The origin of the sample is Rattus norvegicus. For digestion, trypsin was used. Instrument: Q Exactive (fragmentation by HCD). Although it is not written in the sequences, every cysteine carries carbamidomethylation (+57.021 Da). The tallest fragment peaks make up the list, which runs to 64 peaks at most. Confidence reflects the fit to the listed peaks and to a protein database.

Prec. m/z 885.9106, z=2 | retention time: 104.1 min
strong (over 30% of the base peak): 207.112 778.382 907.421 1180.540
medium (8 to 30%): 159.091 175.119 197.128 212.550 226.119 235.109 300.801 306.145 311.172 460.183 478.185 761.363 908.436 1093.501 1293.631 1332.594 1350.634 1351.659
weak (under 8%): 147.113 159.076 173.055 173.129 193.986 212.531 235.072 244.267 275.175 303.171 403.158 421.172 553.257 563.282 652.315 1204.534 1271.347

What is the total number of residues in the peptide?
Length: 15 residues.

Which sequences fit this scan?
#1 SFADGISWEPQYNTR | 99%

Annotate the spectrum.
immonium W = 159.09, DG internal = 173.06, y1 = 175.12, a2 = 207.11, PQ internal = 226.12, b2 = 235.11, b3 = 306.15, b4-18 = 403.16, b4 = 421.17, b5-18 = 460.18, b5 = 478.19, y6-17 = 761.36, y6 = 778.38, y7 = 907.42, y8 = 1093.50, y9 = 1180.54, y10 = 1293.63, y11 = 1350.63

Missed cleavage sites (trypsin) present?
Zero missed sites.